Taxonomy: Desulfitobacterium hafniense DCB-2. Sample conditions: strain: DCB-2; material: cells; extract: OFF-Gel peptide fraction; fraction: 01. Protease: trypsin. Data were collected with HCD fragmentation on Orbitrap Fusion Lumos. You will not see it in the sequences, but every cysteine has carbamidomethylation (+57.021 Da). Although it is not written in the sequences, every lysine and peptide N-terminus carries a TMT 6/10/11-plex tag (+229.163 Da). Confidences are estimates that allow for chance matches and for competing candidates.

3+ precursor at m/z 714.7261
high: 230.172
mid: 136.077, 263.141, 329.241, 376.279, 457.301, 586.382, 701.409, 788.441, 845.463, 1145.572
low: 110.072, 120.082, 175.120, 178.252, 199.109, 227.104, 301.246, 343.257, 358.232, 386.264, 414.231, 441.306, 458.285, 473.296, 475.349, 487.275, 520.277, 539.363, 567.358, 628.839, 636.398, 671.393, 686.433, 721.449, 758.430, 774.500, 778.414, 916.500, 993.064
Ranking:
- VSGLDSGANDYITKPF - 99%
Chemical formula: C91[13C]8H154N20[15N]2O30
Calculated monoisotopic mass: 2141.1410 Da
Error: +7.2 ppm
Explained intensity: 59%
Backbone bonds with an ion: 10 of 15
Organism: Desulfitobacterium hafniense
Stretches of unproven order: S2-G3, N9-D10, Y11-I12, T13-K14, P15-F16
Fragment ions:
mz,ion
230.17,cleaved tag
136.08,imm(Y)
701.41,b5
845.46,b7
1145.57,b10
329.24,b1
586.38,b4
263.14,y2
788.44,b6
120.08,imm(F)
473.30,b3
916.50,b8
721.45,y4
301.25,a1